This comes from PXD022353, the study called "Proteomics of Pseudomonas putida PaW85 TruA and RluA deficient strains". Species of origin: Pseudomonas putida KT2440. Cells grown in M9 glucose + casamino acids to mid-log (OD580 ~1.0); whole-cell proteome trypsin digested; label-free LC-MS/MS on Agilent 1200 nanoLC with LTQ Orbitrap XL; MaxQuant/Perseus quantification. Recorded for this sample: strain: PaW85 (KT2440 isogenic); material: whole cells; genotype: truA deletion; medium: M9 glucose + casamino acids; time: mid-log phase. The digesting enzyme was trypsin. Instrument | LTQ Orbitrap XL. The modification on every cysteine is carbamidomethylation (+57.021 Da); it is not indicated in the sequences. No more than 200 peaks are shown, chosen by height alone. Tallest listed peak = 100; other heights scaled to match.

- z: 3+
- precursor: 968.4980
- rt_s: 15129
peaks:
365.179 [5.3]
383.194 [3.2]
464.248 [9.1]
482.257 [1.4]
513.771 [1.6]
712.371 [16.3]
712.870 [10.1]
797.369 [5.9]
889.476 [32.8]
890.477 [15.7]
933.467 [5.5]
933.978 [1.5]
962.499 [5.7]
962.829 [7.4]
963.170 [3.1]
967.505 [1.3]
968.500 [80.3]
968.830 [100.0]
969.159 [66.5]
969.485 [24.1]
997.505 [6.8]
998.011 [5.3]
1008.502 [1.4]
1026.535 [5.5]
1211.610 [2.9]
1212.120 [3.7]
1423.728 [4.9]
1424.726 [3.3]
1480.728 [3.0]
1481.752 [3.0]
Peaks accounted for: 889.476 (y7), 1026.535 (y8), 513.771 (y8^2+), 1423.728 (y12), 712.371 (y12^2+), 933.467 (y16^2+), 997.505 (y17^2+), 1211.610 (y21^2+), 383.194 (b4), 482.257 (b5), 797.369 (b8), 1480.728 (b14), 365.179 (b4-H2O), 464.248 (b5-H2O), 962.499 (prec-H2O^3+), 968.500 (prec^3+), 712.870 (y12^2+ M+1), 890.477 (y7 M+1), 962.829 (prec-H2O^3+ M+1), 963.170 (prec-H2O^3+ M+2), 968.830 (prec^3+ M+1), 969.159 (prec^3+ M+2), 969.485 (prec^3+ M+3), 998.011 (y17^2+ M+1), 1212.120 (y21^2+ M+1), 1424.726 (y12 M+1)
Interpretation: [Gln->pyro-Glu]-QGLTVEDALKELAEPATQHPEVELFR (0.90)
PTMs: cyclisation to pyroglutamate on the N-terminus | Mass error: +0.3 ppm | Matched intensity: 98% | Bond coverage: 8 of 25 | Protein match: Acyl-[acyl-carrier-protein]--UDP-N-acetylglucosamine O-acyltransferase (lpxA, Q88MG8) | Protein's organism: Pseudomonas putida | Observed mass: 2902.472 Da